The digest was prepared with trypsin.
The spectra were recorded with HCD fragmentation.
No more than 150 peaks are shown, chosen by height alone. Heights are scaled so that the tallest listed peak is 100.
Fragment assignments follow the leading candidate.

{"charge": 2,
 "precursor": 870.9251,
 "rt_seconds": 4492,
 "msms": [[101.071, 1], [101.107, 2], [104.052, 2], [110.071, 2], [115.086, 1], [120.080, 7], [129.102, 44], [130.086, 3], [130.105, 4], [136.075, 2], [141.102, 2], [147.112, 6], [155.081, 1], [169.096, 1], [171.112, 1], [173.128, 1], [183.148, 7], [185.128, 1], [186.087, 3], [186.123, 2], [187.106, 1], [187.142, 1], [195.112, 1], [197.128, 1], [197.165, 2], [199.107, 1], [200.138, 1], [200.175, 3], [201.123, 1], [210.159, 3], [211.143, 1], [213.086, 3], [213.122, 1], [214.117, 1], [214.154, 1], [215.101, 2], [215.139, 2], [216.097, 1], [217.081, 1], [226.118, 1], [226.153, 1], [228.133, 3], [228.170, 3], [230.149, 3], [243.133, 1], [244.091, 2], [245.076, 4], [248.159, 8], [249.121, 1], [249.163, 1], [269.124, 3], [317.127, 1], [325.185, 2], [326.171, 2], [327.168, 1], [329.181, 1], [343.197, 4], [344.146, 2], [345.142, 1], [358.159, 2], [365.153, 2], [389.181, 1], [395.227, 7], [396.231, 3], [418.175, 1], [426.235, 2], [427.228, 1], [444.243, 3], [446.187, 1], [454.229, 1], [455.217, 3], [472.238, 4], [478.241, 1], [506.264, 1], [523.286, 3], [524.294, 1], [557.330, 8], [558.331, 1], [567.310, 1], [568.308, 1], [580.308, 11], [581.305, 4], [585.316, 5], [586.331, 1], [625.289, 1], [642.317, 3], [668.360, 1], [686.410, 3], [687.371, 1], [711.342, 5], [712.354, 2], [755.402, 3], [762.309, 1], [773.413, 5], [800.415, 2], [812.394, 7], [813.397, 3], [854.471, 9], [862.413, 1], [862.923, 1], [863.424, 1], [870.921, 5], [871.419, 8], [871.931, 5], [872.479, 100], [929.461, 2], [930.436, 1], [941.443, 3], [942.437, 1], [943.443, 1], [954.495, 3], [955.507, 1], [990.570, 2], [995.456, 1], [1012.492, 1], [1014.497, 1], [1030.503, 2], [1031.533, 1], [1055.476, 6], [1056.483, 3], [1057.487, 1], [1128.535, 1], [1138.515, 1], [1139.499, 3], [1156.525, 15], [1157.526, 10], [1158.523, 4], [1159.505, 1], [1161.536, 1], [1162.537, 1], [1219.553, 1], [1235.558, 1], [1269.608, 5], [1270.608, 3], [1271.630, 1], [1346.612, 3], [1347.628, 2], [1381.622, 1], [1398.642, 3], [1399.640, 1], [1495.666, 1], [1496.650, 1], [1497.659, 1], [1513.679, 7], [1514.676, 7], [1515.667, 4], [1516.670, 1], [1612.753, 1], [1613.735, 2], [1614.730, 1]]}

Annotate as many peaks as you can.
147.112 -> y1 | 248.159 -> y2 | 395.227 -> y3 | 523.286 -> y4 | 580.308 -> y5 | 711.342 -> y6 | 812.394 -> y7 | 941.443 -> y8 | 1055.476 -> y9 | 1156.525 -> y10 | 1269.608 -> y11 | 1398.642 -> y12 | 1513.679 -> y13 | 1612.753 -> y14 | 228.170 -> b2 | 343.197 -> b3 | 472.238 -> b4 | 585.316 -> b5 | 800.415 -> b7 | 929.461 -> b8 | 1030.503 -> b9 | 1161.536 -> b10 | 1346.612 -> b12 | 129.102 -> y1-H2O | 130.086 -> y1-NH3 | 230.149 -> y2-H2O | 506.264 -> y4-NH3 | 1138.515 -> y10-H2O | 1139.499 -> y10-NH3 | 1381.622 -> y12-NH3 | 1495.666 -> y13-H2O | 1496.650 -> y13-NH3 | 210.159 -> b2-H2O | 211.143 -> b2-NH3 | 325.185 -> b3-H2O | 326.171 -> b3-NH3 | 454.229 -> b4-H2O | 455.217 -> b4-NH3 | 567.310 -> b5-H2O | 668.360 -> b6-H2O | 1012.492 -> b9-H2O | 101.107 -> a1 | 200.175 -> a2 | 444.243 -> a4 | 557.330 -> a5 | 862.413 -> precursor-NH3++ | 870.921 -> precursor++ | 186.087 -> internal GQ | 187.106 -> internal VD-CO | 187.142 -> internal IT-CO | 197.128 -> internal IT-H2O | 215.101 -> internal VD | 215.139 -> internal IT | 216.097 -> internal TN | 217.081 -> internal DE-CO | 243.133 -> internal EI | 244.091 -> internal NE | 245.076 -> internal DE | 249.121 -> internal FT | 317.127 -> internal MGQ | 329.181 -> internal ITN | 344.146 -> internal VDE | 358.159 -> internal DEI | 418.175 -> internal TMGQ | 446.187 -> internal TNET | 101.071 -> immonium Q | 104.052 -> immonium M | 120.080 -> immonium F | 130.105 -> y1-H2O isotope | 249.163 -> y2 isotope | 396.231 -> y3 isotope | 524.294 -> y4 isotope | 558.331 -> a5 isotope | 813.397 -> y7 isotope | 871.419 -> precursor++ isotope | 1056.483 -> y9 isotope | 1057.487 -> y9 2nd isotope | 1157.526 -> y10 isotope | 1158.523 -> y10 2nd isotope | 1162.537 -> b10 isotope | 1270.608 -> y11 isotope | 1399.640 -> y12 isotope | 1497.659 -> y13-NH3 isotope | 1514.676 -> y13 isotope | 1515.667 -> y13 2nd isotope | 1516.670 -> y13 3rd isotope

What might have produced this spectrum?
KVDEITNETMGQFTK
Confidence: 0.99

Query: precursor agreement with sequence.
The deviation from the calculated m/z of 870.9273 is -2.5 ppm.

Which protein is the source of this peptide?
Nucleoid-associated protein YaaK (yaaK, P24281), residues 85 to 99.